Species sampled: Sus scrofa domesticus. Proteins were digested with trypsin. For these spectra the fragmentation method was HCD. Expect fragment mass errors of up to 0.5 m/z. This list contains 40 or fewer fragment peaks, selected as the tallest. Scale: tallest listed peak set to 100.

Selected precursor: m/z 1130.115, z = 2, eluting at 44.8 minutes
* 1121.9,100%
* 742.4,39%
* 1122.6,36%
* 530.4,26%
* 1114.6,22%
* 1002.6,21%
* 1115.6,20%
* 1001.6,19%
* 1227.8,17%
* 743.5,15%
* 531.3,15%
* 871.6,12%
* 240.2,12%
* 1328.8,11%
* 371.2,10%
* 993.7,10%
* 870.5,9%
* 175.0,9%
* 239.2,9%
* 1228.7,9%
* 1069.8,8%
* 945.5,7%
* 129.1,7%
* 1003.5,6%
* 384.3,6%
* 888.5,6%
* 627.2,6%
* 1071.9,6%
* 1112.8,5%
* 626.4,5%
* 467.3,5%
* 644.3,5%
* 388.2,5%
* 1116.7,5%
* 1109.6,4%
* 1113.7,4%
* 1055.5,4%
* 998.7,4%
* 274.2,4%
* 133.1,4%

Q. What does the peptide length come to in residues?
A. Its length is 18 residues.

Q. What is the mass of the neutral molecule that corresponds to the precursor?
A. Using (m/z − 1.00728) × 2, the mass is 2258.215 Da.

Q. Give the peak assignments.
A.
y1	175.0
b2-H2O	239.2
b2-NH3	240.2
y2	274.2
b3	371.2
y3-H2O	384.3
b4-NH3	467.3
y4	530.4
b5-H2O	626.4
b5-NH3	627.2
b5	644.3
y6	742.4
y6 13C	743.5
y7	870.5
y14²⁺	888.5
y8	1001.6
y9	1114.6
p-NH3²⁺	1121.9
y10	1227.8
y10 13C	1228.7
y11	1328.8

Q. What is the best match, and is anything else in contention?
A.
* QKNLC[+57.0215]TWTILMKPDQKVR | 99%

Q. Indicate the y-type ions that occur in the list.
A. y1, y2, y4, y6, y7, y8, y9, y10, y11 and y14.